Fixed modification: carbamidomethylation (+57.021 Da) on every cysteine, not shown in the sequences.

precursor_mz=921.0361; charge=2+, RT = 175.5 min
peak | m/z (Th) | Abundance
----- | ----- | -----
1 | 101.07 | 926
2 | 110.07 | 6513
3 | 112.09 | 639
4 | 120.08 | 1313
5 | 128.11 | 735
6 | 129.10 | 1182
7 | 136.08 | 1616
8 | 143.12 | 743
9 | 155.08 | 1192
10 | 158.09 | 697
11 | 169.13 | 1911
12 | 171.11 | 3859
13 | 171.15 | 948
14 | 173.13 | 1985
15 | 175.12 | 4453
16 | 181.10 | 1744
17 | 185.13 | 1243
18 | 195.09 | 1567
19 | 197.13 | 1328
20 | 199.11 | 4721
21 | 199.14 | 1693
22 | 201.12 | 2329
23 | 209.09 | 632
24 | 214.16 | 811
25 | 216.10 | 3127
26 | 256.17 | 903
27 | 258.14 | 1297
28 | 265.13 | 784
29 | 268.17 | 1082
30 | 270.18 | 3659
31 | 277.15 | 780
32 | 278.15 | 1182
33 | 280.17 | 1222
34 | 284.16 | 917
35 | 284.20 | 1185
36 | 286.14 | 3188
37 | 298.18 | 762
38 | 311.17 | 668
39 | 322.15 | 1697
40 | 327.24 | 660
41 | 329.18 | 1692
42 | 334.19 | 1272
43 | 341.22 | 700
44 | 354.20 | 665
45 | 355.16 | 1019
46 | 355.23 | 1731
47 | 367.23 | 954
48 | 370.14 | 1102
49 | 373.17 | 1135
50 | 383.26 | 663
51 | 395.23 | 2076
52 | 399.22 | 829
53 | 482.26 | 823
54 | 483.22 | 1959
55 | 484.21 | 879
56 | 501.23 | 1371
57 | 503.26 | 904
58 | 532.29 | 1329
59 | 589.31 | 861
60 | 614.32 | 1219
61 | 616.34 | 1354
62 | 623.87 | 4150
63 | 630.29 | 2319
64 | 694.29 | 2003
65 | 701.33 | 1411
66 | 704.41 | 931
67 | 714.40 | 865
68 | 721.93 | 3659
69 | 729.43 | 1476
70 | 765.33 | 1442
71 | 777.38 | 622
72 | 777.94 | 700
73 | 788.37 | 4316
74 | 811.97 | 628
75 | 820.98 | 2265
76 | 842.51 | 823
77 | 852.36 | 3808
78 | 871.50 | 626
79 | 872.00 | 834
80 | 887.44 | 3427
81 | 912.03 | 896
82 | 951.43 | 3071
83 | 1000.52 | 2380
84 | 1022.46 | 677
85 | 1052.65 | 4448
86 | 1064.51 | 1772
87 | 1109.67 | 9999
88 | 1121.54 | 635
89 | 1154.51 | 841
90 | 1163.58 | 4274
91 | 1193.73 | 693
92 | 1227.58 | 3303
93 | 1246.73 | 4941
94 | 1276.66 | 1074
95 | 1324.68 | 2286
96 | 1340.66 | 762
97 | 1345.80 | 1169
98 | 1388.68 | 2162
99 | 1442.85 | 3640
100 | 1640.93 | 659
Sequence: VTPTPVHGPLLLLAQER (0.99)
Mods: none | Formula: C84H141N23O23 | Explained intensity: 41% | Bonds covered: 13 of 16 | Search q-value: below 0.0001 | Protein: Isoleucine--tRNA ligase (ileS, Q7WKD5) | Position in protein: 261-277 | Precursor neutral mass: 1840.058 Da | Stretches of unproven order: P9-L10, A14-E16
Fragment matches: 1109.67 y(10), 110.07 immonium H, 1246.73 y(11), 175.12 y(1), 1052.65 y(9), 623.87 y(11)(2+), 270.18 a(3), 721.93 y(13)(2+), 1442.85 y(13), 201.12 b(2), 820.98 y(15)(2+), 395.23 int PTPV, 173.13 a(2), 729.43 y(6), 616.34 y(5), 532.29 int PTPVH, 334.19 int PVH, 280.17 b(3)-18, 1345.80 y(12), 268.17 int GPL, 101.07 immonium Q, 503.26 y(4), 912.03 prec-18(2+), 714.40 b(7)-18, 589.31 int PTPVHG, 872.00 y(16)(2+) iso1, 399.22 b(4), 842.51 y(7), 298.18 b(3), 158.09 y(1)-17, 112.09 immonium R-17, 811.97 y(15)-18(2+), 871.50 y(16)(2+)
Probable second peptide in the scan: DGLSQIYIVSAGGGSNM[Oxidation]R (2+, m/z 920.95): 286.14 b(3), 373.17 b(4), 501.23 b(5), 614.32 b(6), 694.29 y(7), 765.33 y(8), 852.36 y(9), 951.43 y(10), 1064.51 y(11), 1227.58 y(12), 1340.66 y(13)

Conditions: The sample was obtained from Bordetella bronchiseptica. Sample conditions: material: cells; medium: Stainer-Scholte medium. Enzyme: trypsin. Acquisition instrument: Q Exactive.